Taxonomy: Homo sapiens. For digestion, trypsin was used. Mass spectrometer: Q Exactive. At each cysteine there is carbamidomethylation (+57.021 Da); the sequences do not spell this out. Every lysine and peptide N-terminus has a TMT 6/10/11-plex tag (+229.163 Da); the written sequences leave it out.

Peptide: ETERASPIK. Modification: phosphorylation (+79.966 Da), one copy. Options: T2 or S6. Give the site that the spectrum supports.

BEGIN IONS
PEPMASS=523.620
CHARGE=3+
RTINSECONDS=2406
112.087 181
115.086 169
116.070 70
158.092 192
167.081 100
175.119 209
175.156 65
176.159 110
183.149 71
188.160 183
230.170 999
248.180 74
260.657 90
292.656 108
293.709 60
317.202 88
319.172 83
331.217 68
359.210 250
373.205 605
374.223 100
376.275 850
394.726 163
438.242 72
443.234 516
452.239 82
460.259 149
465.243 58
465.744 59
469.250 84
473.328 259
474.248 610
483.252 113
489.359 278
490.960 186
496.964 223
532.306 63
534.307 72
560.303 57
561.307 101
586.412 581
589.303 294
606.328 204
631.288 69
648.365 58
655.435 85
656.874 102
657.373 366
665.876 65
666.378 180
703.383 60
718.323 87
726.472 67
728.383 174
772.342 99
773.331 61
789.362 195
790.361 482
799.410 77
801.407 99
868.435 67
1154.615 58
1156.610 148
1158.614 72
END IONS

The evidence from b4 2+ at 373.205, b2 at 460.259 and b3 at 589.303 fits S6 and not T2. The modification is on S6: ETERAS[Phospho]PIK.

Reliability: firm
Peak identities: Imm-R-NH3 = 112.087, cleaved tag = 230.170, y3 2+ = 293.709, a1 = 331.217, b1 = 359.210, b4 2+ = 373.205, y1 = 376.275, b6-H3PO4 2+ = 443.234, b2 = 460.259, y2 = 489.359, prec-H3PO4 3+ = 490.960, a3 = 561.307, y3 = 586.412, b3 = 589.303, y4-H3PO4 = 655.435, y5-H3PO4 = 726.472, b4-NH3 = 728.383, b5-NH3 = 799.410